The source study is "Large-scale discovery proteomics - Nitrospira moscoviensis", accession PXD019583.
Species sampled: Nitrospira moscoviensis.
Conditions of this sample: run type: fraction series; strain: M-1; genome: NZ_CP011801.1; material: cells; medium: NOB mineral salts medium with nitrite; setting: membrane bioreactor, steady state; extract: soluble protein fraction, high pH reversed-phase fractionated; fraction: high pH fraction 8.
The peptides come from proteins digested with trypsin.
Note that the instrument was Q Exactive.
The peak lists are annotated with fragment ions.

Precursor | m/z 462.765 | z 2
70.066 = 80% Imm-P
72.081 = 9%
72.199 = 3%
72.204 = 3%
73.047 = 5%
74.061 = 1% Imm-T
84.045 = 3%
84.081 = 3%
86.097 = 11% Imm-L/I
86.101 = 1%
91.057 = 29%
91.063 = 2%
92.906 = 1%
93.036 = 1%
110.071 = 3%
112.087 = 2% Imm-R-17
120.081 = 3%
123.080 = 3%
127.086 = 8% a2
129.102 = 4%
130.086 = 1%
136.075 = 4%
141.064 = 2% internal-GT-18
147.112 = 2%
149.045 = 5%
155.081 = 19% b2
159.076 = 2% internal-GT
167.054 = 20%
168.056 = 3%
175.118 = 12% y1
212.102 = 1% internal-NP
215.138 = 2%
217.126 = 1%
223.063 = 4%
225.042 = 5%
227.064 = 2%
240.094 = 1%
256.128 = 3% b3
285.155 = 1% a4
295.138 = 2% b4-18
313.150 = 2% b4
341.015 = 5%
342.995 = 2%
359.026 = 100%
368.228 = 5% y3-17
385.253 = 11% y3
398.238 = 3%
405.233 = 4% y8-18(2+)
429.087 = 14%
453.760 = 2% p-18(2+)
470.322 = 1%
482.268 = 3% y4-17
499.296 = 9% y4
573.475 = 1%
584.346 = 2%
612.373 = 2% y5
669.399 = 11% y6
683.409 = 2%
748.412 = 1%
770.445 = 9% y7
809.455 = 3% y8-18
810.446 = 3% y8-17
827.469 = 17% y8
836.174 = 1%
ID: PGTGINPLR [very strong]
Molecular formula: C40H69N13O12; Theoretical neutral mass: 923.5189 Da; Bond coverage: 7 of 8; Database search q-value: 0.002; Protein: Formate dehydrogenase, alpha subunit (fdsA, A0A0K2GHV6); Observed mass: 923.515 Da; Order not fixed by the main ion series: P7-L8